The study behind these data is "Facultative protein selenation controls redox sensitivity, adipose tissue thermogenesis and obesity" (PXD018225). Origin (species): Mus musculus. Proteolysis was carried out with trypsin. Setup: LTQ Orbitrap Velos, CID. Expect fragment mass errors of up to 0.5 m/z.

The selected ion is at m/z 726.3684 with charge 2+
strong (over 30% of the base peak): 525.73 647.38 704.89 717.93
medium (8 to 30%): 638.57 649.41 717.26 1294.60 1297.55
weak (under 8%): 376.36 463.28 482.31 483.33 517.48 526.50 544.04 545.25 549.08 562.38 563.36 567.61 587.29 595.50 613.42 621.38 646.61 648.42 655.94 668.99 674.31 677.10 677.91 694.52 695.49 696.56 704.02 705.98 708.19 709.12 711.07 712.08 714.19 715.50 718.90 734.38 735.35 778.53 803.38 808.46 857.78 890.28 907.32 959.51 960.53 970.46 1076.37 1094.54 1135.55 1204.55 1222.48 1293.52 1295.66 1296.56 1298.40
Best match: (tmt)-SC(nem)EESWK(tmt) (99%)
Monoisotopic mass: 1450.7168 Da
Explained intensity: 10%
Bond coverage: 5 of 6
Protein match: Isoform 3 of Kinesin-like protein KIF1B (Kif1b, Q60575-3)
Protein positions: 673-679
Species: Mus musculus
Precursor neutral mass: 1450.722 Da
Peaks accounted for: y1 = 376.36, y2 = 562.38, y2 13C = 563.36, y3 = 649.41, b3 = 674.31, prec-H2O²⁺ = 717.26, y4 = 778.53, b4 = 803.38, b6 = 1076.37, y6 = 1135.55